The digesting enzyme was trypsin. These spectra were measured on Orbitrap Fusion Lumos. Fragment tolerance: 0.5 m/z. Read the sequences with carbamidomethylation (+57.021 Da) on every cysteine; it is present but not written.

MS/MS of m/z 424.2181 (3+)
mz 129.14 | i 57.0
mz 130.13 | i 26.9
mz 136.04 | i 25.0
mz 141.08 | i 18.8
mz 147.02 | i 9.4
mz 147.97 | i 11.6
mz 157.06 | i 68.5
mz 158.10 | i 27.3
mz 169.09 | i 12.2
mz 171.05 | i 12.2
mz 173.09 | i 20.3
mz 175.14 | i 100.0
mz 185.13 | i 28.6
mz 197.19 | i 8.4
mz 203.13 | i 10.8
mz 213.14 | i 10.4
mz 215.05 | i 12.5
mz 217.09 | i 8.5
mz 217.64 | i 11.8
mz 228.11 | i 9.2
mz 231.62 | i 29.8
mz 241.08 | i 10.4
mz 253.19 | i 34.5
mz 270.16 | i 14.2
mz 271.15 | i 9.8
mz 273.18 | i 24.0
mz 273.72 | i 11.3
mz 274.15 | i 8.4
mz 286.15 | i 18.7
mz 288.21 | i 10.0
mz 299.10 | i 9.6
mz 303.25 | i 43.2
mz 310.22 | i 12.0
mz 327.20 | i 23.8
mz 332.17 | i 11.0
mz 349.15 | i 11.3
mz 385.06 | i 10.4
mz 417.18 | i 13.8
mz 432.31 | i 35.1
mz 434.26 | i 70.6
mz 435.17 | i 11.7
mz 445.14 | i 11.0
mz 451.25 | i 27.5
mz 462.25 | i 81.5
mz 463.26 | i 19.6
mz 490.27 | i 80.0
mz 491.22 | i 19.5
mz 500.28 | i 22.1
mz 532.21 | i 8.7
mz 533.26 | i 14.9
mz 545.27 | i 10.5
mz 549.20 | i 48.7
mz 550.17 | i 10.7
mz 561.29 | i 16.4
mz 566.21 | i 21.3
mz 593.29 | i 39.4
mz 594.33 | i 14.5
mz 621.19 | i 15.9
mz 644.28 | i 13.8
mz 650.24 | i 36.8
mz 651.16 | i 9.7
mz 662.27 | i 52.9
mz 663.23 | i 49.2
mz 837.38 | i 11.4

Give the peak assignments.
136.04 is immonium Y; 157.06 is y1-H2O; 175.14 is y1; 217.64 is y3++ or y5+++; 253.19 is b2-NH3; 270.16 is b2; 286.15 is y2-NH3; 303.25 is y2; 310.22 is b3-NH3; 327.20 is b3; 417.18 is y3-NH3; 434.26 is y3; 435.17 is y3 isotope; 490.27 is b4; 491.22 is b4 isotope; 532.21 is y4-NH3; 549.20 is y4; 550.17 is y4 isotope; 650.24 is y5; 651.16 is y5 isotope; 837.38 is b7

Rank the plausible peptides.
  LRGYMTDMKR 0.99

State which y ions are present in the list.
y1, y2, y3, y4 and y5.